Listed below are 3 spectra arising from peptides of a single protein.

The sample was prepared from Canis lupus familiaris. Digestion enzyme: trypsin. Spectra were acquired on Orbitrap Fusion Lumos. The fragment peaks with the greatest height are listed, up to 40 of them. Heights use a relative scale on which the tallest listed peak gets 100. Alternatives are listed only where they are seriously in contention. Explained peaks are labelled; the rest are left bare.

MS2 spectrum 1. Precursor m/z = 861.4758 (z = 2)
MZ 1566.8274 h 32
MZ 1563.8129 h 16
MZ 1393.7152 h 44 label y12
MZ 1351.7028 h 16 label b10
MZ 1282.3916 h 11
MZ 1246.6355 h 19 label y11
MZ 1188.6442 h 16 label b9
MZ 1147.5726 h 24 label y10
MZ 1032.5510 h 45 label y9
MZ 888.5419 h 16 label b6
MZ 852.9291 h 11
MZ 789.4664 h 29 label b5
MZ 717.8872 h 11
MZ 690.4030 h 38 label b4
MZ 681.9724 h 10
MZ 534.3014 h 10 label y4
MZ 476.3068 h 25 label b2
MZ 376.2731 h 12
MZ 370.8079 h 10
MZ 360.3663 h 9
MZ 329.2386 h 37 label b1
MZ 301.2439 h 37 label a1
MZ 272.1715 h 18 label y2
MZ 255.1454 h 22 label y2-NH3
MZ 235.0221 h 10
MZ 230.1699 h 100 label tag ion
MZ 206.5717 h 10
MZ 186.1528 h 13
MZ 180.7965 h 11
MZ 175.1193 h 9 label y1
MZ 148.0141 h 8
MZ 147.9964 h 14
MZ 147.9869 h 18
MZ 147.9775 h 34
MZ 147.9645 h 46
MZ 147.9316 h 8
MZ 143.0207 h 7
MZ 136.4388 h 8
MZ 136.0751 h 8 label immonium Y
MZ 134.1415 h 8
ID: [TMT6plex]-VFVDVVNGEYVPR
Estimated confidence: 0.99
Also possible: -

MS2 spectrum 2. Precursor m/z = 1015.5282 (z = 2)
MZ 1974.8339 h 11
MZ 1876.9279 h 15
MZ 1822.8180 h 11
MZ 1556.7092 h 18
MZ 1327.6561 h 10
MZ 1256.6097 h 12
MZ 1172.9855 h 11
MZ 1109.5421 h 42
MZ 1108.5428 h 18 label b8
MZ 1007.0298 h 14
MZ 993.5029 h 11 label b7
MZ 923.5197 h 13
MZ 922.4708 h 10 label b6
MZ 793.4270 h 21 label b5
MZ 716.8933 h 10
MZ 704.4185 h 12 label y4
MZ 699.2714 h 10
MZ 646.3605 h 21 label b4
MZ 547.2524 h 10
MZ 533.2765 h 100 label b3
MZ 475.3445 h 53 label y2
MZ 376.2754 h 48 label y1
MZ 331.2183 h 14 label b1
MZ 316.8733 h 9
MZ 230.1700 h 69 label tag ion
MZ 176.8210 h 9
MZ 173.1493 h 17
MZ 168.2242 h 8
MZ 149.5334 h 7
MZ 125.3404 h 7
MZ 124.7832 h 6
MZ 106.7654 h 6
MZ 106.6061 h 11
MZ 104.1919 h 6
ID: [TMT6plex]-TSDIFEADFANDVK[TMT6plex]
Estimated confidence: 0.99
Also possible: -

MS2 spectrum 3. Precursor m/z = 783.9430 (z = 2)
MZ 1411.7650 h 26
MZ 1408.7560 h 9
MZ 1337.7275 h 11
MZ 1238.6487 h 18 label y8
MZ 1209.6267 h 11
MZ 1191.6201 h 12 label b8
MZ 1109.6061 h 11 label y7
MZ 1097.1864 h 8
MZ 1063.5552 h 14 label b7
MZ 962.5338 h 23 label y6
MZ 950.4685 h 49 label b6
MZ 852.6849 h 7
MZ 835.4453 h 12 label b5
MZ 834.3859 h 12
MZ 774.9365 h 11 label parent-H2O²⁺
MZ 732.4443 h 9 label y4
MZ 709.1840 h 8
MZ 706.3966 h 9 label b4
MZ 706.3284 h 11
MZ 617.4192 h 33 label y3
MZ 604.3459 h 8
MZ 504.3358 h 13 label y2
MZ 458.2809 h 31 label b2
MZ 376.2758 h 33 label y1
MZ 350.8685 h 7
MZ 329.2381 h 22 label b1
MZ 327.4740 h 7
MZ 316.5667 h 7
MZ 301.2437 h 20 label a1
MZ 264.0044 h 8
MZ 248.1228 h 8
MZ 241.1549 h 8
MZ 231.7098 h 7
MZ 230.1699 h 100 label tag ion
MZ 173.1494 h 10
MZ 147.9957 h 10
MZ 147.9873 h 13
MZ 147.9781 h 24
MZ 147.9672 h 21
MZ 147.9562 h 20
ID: [TMT6plex]-VEFTEDLQK[TMT6plex]
Estimated confidence: 0.99
Also possible: -

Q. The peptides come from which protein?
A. Protein phosphatase 1 regulatory subunit 19 (URI1, A0A8C0LVZ3).

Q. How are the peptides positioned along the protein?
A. VEFTEDLQK (240-248), TSDIFEADFANDVK (285-298), VFVDVVNGEYVPR (491-503).

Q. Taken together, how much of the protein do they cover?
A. Coverage = 36/633 residues = 6%.